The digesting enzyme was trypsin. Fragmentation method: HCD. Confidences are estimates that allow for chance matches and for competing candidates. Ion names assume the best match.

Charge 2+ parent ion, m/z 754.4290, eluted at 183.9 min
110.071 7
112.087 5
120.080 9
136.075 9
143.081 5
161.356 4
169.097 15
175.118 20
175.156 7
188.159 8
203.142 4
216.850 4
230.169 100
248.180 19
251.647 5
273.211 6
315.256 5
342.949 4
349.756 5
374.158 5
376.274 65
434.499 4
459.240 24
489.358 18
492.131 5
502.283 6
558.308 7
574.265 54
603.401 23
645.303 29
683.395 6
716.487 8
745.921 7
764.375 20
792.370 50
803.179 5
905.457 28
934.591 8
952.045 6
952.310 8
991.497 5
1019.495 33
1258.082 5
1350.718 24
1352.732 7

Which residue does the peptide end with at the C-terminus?
Lysine, i.e. K.

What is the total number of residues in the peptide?
Number of residues: 10.

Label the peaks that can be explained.
230.169 → cleaved tag
376.274 → y1
574.265 → b4
792.370 → b6
1019.495 → b8
645.303 → b5
905.457 → b7
459.240 → b3
603.401 → y3
764.375 → a6
489.358 → y2
120.080 → imm F
716.487 → y4
934.591 → y6
745.921 → p-NH3^2
991.497 → a8

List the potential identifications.
[TMT6plex]-GGDDAFINIK[TMT6plex] (0.99)

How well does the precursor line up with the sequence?
Theoretical m/z 754.4297; mass error -0.9 ppm.

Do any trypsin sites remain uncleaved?
No, none.

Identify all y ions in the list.
y1, y2, y3, y4 and y6.

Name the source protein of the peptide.
Parkin-co-regulated gene product (PACRG, B1B601), residues 285 to 294.